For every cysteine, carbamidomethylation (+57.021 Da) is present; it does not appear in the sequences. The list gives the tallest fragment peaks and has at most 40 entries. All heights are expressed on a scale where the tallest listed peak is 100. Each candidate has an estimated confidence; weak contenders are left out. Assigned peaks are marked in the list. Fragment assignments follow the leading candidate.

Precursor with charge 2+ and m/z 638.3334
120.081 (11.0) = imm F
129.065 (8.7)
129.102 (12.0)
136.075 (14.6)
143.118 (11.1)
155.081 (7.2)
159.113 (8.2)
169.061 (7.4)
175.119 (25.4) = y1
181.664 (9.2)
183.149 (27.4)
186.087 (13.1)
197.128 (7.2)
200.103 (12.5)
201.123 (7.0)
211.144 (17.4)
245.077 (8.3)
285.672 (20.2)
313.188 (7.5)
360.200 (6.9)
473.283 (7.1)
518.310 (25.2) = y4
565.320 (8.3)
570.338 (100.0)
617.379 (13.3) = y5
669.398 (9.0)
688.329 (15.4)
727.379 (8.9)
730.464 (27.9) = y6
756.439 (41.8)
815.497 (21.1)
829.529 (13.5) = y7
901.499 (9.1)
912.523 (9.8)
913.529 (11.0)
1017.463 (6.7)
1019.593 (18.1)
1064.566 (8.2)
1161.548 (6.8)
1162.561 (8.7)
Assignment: DSDEVLVPFVR, 0.99
Explained intensity: 19%
Cleavages seen: 5 of 10
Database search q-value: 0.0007
Species: Mycobacterium tuberculosis
Measured neutral mass: 1274.652 Da
Probable second peptide in the scan: GAALGQVELCGVSVPLNAR [z=3] - b2 129.065; b3 200.103; b4 313.188; y3 360.200; y4 473.283; y5 570.338; y7 756.439; y9 912.523

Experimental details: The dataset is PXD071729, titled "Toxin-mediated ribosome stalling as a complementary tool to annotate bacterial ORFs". The sample comes from Mycobacterium tuberculosis H37Rv. The protein sample was treated with trypsin for digestion. The experiment used Orbitrap Eclipse as its mass spectrometer.